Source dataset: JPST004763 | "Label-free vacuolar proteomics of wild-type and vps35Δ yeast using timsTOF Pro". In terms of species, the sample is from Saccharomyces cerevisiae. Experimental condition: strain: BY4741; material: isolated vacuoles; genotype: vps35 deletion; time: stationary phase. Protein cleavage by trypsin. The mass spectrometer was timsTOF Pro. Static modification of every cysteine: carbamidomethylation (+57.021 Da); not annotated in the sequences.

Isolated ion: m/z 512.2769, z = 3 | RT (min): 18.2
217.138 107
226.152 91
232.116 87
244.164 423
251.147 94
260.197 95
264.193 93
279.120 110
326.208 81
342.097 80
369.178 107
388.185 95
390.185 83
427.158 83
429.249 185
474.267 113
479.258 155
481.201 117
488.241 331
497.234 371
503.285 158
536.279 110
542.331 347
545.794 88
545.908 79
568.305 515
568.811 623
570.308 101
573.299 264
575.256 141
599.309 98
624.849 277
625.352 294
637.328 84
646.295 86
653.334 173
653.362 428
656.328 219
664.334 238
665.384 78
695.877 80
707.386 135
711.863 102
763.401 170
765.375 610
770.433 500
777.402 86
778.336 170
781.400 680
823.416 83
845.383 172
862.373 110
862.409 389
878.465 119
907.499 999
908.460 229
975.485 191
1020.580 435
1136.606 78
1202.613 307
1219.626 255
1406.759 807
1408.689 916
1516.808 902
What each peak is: 244.164 (y2), 429.249 (y4), 542.331 (y5), 770.433 (y7), 907.499 (y8), 1020.580 (y9), 568.305 (y10 2+), 624.849 (y11 2+), 653.362 (y12 2+), 1406.759 (y13), 765.375 (b7), 226.152 (y2-H2O), 497.234 (b5-H2O), 862.409 (b8-H2O), 975.485 (b9-H2O), 488.241 (b9-H2O 2+), 1202.613 (b11-H2O), 637.328 (b12-H2O 2+), 479.258 (int(LDLH)), 481.201 (int(DLHD)), 568.811 (y10 2+ isotope), 625.352 (y11 2+ isotope)
Possible identities:
1. QTGLDLHDIINAPK	99%
Modified residues: none
Molecular formula: C67H111N19O22
Monoisotopic mass: 1533.8151 Da
Share of listed intensity explained: 54%
From protein: TATA-binding protein-associated factor MOT1 (MOT1, P32333)
Protein's organism: Saccharomyces cerevisiae
Precursor neutral mass: 1533.809 Da
Order not fixed by the main ion series: D8-I9, N11-A12, P13-K14